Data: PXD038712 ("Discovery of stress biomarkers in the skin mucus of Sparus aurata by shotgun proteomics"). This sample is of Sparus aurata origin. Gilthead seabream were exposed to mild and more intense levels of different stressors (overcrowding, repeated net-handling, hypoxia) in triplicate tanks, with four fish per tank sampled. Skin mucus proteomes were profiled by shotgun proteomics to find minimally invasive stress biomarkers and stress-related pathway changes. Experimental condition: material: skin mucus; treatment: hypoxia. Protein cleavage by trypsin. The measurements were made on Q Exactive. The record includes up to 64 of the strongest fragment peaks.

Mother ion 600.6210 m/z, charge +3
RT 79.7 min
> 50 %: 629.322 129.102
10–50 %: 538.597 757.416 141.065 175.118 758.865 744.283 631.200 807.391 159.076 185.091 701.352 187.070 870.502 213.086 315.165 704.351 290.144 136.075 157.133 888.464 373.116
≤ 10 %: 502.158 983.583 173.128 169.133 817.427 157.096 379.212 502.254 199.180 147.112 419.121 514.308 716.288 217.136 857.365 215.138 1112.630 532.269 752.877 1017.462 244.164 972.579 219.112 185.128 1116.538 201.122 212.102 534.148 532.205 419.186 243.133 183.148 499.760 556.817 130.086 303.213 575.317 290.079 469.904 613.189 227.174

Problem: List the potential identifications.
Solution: {"ADPDC[Carbamidomethyl]EELIKPLEDR": 0.99}

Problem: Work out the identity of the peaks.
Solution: 159.08 [a2] | 175.12 [y1] | 185.09 [internal-DP-CO] | 187.07 [b2] | 199.18 [internal-LI-CO] | 213.09 [internal-DP] | 215.14 [internal-EL-CO] | 227.17 [internal-LI] | 243.13 [internal-EL] | 290.08 [internal-C[Carbamidomethyl]E] | 290.14 [y2] | 315.17 [y5²⁺] | 373.12 [internal-PDC[Carbamidomethyl]] | 379.21 [y6²⁺] | 419.12 [internal-C[Carbamidomethyl]EE] | 419.19 [y3] | 502.16 [internal-PDC[Carbamidomethyl]E] | 532.21 [internal-C[Carbamidomethyl]EEL] | 532.27 [y4] | 534.15 [internal-DC[Carbamidomethyl]EE] | 538.60 [y13³⁺] | 556.82 [y9²⁺] | 629.32 [y5] | 631.20 [internal-PDC[Carbamidomethyl]EE] | 701.35 [y11²⁺] | 744.28 [internal-PDC[Carbamidomethyl]EEL] | 757.42 [y6] | 758.87 [y12²⁺] | 807.39 [y13²⁺] | 870.50 [y7] | 983.58 [y8] | 1112.63 [y9]